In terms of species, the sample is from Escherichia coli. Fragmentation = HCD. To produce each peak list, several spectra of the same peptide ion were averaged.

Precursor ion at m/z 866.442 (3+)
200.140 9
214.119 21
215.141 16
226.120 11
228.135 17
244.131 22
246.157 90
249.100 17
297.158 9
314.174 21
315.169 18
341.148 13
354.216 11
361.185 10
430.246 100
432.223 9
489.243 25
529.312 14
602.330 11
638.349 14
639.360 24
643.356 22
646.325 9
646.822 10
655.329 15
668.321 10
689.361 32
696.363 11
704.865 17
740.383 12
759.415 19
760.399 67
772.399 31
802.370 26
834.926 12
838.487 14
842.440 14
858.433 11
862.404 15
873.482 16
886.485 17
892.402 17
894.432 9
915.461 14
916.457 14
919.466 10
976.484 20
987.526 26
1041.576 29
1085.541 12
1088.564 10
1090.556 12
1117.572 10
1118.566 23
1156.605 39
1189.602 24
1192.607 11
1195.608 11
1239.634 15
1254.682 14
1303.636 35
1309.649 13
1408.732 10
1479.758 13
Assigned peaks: 246.16 [y2], 361.19 [y3], 432.22 [y4], 489.24 [y5], 602.33 [y6], 689.36 [y7], 760.40 [y8], 873.48 [y9], 987.53 [y10], 1118.57 [y11], 1189.60 [y12], 1085.54 [y22^2], 1192.61 [y24^2], 214.12 [b2], 315.17 [b3], 842.44 [b7], 1195.61 [b12], 1309.65 [b13], 655.33 [b13^2], 1408.73 [b14], 704.87 [b14^2], 1479.76 [b15], 740.38 [b15^2], 919.47 [b18^2], 297.16 [b3-H2O], 668.32 [b6-H2O], 646.33 [b13-H2O^2], 646.82 [b13-NH3^2], 200.14 [NI-CO internal], 215.14 [TI internal], 228.14 [NI internal]
Likeliest peptide: VNTIEERPGGAANVAMNIASLGAN[Deamidated]AR
Chance of being right: 99%
Modifications: deamidation on N24
Formula: C107H181N35O38S
Calculated monoisotopic mass: 2596.3027 Da
Share of listed intensity explained: 47%
Backbone bonds with an ion: 17 of 25
Protein match: Bifunctional protein HldE (hldE, P76658)
Taxon: Escherichia coli